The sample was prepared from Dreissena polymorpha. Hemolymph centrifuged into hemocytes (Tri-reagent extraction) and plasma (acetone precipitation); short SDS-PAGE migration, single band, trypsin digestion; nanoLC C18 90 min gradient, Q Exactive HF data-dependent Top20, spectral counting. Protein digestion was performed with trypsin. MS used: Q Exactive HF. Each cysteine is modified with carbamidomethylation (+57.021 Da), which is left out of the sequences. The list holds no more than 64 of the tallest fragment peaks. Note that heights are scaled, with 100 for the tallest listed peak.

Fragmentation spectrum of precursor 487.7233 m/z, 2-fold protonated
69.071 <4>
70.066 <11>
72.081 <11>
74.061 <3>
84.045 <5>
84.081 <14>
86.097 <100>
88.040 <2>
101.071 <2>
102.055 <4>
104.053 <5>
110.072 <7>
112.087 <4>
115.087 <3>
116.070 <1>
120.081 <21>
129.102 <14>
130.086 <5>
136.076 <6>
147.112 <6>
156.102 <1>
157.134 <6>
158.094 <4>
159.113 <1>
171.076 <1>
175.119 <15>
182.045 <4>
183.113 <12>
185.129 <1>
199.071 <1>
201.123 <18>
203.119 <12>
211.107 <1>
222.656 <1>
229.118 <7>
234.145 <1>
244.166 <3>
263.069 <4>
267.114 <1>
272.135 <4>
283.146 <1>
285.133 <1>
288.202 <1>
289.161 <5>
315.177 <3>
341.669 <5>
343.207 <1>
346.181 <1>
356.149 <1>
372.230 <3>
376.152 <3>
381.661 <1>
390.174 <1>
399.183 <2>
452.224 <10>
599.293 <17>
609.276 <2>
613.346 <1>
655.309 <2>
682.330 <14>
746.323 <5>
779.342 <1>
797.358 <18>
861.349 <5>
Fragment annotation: 175.12: y1, 289.16: y2, 452.22: y3, 599.29: y4, 746.32: y5, 861.35: y6, 229.12: b2, 376.15: b3, 158.09: y1-NH3, 272.14: y2-NH3, 682.33: y5-CH4SO, 797.36: y6-CH4SO, 211.11: b2-H2O, 201.12: a2, 263.07: internal DM(ox), 86.10: imm(L/I), 88.04: imm(D), 104.05: imm(M), 112.09: imm(R-NH3), 120.08: imm(F), 136.08: imm(Y)
Possible peptides:
- IDM(ox)FYNR: 99%
Chemical formula: C43H63N11O13S
Mass error: -0.7 ppm
Precursor neutral mass: 973.432 Da